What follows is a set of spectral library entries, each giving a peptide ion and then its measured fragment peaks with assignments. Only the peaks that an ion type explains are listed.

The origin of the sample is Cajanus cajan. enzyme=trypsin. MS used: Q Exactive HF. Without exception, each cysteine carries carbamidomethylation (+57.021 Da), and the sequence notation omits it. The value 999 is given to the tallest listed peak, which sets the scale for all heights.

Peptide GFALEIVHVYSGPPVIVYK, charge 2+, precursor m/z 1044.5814
130.0866	152 (y1-NH3)
136.0758	380 (immonium Y)
147.1129	383 (y1)
177.1026	114 (a2)
205.0972	334 (b2)
209.1398	99 (internal VH-CO)
213.1589	128 (internal IV)
237.1347	332 (internal VH)
276.1338	794 (b3)
294.1810	127 (internal PPV)
310.1765	802 (y2)
314.1709	153 (internal ALE)
336.2021	103 (internal VHV)
389.2179	300 (b4)
405.1764	132 (internal YSGP)
407.2648	110 (internal PPVI)
409.2439	451 (y3)
490.2630	199 (a5)
500.2500	141 (b5-H2O)
506.3335	132 (internal PPVIV)
518.2610	468 (b5)
522.3274	306 (y4)
631.3458	435 (b6)
679.8746	111 (y12²⁺)
685.8586	330 (b13²⁺)
730.4125	160 (b7)
734.3873	107 (b14²⁺)
815.5013	409 (y7)
867.4718	680 (b8)
872.5259	355 (y8)
938.5439	119 (a9)
959.5554	369 (y9)
966.5414	999 (b9)
1101.6134	99 (a10)
1122.6244	743 (y10)
1129.6023	378 (b10)
1198.6251	124 (b11-H2O)
1216.6346	305 (b11)
1221.6833	154 (y11)
1222.6801	168 (y11 M+1)
1255.6428	382 (b12-H2O)
1273.6483	578 (b12)
1358.7462	846 (y12)
1457.8081	391 (y13)
1566.8243	348 (b15)
1679.9055	162 (b16)
1778.9880	110 (b17)
Certainty: confident

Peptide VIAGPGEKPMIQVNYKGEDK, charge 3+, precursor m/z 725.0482
130.0862	46 (y1-NH3)
147.1128	79 (y1)
155.0814	120 (internal GP)
185.1649	999 (a2)
212.1024	61 (internal GPG)
213.1597	354 (b2)
229.1008	59 (internal PM)
242.1495	30 (internal IQ)
250.1184	25 (internal NY-CO)
262.1394	124 (y2)
278.1128	27 (internal NY)
284.1240	199 (internal PGE)
341.1459	170 (internal GPGE)
412.2183	170 (internal PGEK)
448.2036	235 (y4)
576.3002	165 (y5)
630.6516	72 (y17³⁺)
640.3127	27 (internal PGEKPM)
711.3566	28 (y12²⁺)
739.3642	139 (y6)
775.4111	30 (y13²⁺)
836.3763	29 (y7-NH3)
853.4029	233 (y7)
907.9479	66 (y16-H2O²⁺)
916.9646	168 (y16²⁺)
945.4763	125 (y17²⁺)
952.4725	189 (y8)
972.4856	30 (y18-NH3²⁺)
980.9935	430 (y18²⁺)
1037.5424	30 (y19²⁺)
1063.5042	111 (y9-NH3)
1080.5291	86 (y9)
1193.6111	69 (y10)
1404.6851	98 (y12-NH3)
1421.7079	658 (y12)
1549.7976	73 (y13)
Certainty: confident